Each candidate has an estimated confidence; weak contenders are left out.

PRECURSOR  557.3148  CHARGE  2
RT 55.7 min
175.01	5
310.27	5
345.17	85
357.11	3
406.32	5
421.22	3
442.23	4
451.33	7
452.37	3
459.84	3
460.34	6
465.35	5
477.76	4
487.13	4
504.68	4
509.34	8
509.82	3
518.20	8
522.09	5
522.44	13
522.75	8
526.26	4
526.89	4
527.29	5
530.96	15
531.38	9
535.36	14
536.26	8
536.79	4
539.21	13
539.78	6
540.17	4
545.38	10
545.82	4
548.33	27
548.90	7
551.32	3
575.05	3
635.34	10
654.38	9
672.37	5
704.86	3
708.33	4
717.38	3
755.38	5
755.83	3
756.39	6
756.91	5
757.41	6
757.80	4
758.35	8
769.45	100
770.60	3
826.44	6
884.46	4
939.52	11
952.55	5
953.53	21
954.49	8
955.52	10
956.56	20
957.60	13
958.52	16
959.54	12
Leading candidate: (tmtpro)-TFTDGLR (80%)
Measured neutral mass: 1112.615 Da
Annotation: 175.01 [y1], 345.17 [y3], 406.32 [b1], 442.23 [y4-18], 460.34 [y4], 535.36 [b2-18], 548.33 [parent-18^2+], 654.38 [b3], 708.33 [y6], 769.45 [b4], 770.60 [b4 13C], 826.44 [b5], 939.52 [b6]

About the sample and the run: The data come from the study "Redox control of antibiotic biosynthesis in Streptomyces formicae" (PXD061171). The biological source of the sample is Streptomyces formicae. Conditions of this sample: material: whole-cell biomass; medium: SFM agar; time: 5 days growth. Protein cleavage by trypsin. Mass spectrometer: Orbitrap Eclipse. Fragmentation method: CID. Low-resolution MS/MS; allow 0.5 m/z on fragment masses.